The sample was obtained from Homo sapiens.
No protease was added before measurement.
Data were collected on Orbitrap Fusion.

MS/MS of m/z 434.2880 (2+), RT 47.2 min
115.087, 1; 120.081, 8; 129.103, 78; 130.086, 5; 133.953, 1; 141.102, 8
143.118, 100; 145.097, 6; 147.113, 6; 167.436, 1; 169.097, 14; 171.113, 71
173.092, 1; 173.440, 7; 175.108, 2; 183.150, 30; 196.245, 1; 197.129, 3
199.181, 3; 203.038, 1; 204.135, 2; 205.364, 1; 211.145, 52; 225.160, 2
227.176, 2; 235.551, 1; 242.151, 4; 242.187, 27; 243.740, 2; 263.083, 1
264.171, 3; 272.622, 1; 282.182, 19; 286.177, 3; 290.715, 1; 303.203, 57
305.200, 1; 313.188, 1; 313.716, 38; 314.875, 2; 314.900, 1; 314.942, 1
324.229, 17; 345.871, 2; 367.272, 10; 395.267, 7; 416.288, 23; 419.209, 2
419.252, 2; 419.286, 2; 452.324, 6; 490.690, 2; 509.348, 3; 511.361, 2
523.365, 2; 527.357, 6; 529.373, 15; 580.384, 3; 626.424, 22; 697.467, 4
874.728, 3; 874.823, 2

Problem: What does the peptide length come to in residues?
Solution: Its length is 9 residues.

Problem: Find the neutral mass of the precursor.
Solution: From (m/z − 1.00728) × 2 we get 866.561 Da.

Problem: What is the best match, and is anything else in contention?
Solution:
* AVAPLIKGV [0.99]

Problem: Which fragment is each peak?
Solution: 175.108 is y2 | 303.203 is y3 | 416.288 is y4 | 529.373 is y5 | 626.424 is y6 | 313.716 is y6^2 | 697.467 is y7 | 171.113 is b2 | 242.151 is b3 | 286.177 is y3-17 | 305.200 is y6-17^2 | 143.118 is a2 | 141.102 is int. AP-28 | 169.097 is int. AP | 183.150 is int. PL-28 | 199.181 is int. LI-28 | 211.145 is int. PL | 227.176 is int. LI | 242.187 is int. IK | 282.182 is int. APL | 324.229 is int. PLI | 395.267 is int. APLI | 452.324 is int. PLIK | 509.348 is int. PLIKG

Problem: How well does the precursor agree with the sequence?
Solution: The error is +2.9 ppm, given a calculated m/z of 434.2867.